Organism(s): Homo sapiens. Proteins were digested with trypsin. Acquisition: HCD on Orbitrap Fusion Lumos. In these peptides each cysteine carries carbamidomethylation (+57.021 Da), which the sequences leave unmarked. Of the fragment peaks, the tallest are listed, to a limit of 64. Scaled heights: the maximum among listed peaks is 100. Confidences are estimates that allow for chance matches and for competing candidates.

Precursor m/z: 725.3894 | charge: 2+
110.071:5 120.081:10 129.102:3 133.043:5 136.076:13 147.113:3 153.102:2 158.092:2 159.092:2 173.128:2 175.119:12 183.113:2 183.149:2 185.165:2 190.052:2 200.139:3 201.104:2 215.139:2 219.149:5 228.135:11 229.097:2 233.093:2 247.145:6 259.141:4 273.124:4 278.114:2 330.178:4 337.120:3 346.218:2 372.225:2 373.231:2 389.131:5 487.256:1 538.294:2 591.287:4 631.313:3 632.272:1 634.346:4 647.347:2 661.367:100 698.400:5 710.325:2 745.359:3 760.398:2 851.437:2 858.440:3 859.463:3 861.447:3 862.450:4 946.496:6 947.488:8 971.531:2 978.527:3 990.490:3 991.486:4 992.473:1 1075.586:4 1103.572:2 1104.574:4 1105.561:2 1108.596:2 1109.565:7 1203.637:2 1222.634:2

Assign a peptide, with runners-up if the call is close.
INIYSNSLEAVAR, probability 99%

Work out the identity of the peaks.
| m/z | ion |
|---|---|
| 136.076 | imm Y |
| 158.092 | y1-NH3 |
| 175.119 | y1 |
| 200.139 | a2 |
| 228.135 | b2 |
| 487.256 | b4-NH3 |
| 859.463 | y8 |
| 946.496 | y9 |
| 1105.561 | b10 |
| 1109.565 | y10 |
| 1222.634 | y11 |
Probable second peptide in the scan: FVVLETGGEAGITR, 2+, precursor 724.89. Ions: b2 247.145, y8 760.398, y9 861.447, y10 990.490, y11 1103.572